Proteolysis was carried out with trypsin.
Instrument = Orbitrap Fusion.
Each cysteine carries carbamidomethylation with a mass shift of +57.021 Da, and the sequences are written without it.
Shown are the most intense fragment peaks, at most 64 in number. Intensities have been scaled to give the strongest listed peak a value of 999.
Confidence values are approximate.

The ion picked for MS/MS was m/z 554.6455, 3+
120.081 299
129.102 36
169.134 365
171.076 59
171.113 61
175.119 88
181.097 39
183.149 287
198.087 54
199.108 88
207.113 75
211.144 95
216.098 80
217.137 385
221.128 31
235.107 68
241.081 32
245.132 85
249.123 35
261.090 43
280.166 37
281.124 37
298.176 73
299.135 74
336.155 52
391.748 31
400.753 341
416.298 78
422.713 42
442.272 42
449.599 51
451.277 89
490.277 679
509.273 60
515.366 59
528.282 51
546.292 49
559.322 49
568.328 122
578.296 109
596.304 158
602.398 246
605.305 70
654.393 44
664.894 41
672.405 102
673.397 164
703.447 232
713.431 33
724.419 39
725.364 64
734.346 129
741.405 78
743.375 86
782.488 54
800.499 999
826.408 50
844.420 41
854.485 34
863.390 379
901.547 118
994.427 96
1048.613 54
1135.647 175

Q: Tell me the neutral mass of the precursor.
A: Applying (m/z − 1.00728) × 3 yields 1660.915 Da.

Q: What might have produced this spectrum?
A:
1. QSTPISFTPTSVLRK - 99%

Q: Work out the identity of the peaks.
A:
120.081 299 F immonium
129.102 36 y1-H2O
169.134 365 unassigned
171.076 59 unassigned
171.113 61 int. TP-CO
175.119 88 unassigned
181.097 39 int. TP-H2O
183.149 287 int. PI-CO
198.087 54 b2-H2O
199.108 88 int. TP
207.113 75 int. SF-CO
211.144 95 int. PI
216.098 80 b2
217.137 385 unassigned
221.128 31 int. FT-CO
235.107 68 int. SF
241.081 32 unassigned
245.132 85 unassigned
249.123 35 int. FT
261.090 43 unassigned
280.166 37 int. PIS-H2O
281.124 37 unassigned
298.176 73 int. PIS
299.135 74 b3-H2O
336.155 52 int. SFT
391.748 31 y7-H2O++
400.753 341 y7++
416.298 78 y3
422.713 42 unassigned
442.272 42 y8-H2O++
449.599 51 unassigned
451.277 89 y8++
490.277 679 unassigned
509.273 60 b5-H2O
515.366 59 y4
528.282 51 unassigned
546.292 49 int. PISFT
559.322 49 y10-H2O++
568.328 122 y10++
578.296 109 unassigned
596.304 158 b6-H2O
602.398 246 y5
605.305 70 unassigned
654.393 44 int. PTSVLR
664.894 41 unassigned
672.405 102 unassigned
673.397 164 y12++
703.447 232 y6
713.431 33 unassigned
724.419 39 unassigned
725.364 64 unassigned
734.346 129 unassigned
741.405 78 unassigned
743.375 86 b7-H2O
782.488 54 y7-H2O
800.499 999 y7
826.408 50 unassigned
844.420 41 b8-H2O
854.485 34 unassigned
863.390 379 unassigned
901.547 118 y8
994.427 96 unassigned
1048.613 54 y9
1135.647 175 y10

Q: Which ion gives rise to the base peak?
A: Peak at m/z 800.499, assigned y7: the last 7 residues (PTSVLRK), charge 1+.

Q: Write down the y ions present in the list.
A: y3, y4, y5, y6, y7, y8, y9, y10 and y12.

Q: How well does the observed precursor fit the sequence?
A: Error -0.1 ppm vs. calculated m/z 554.6455.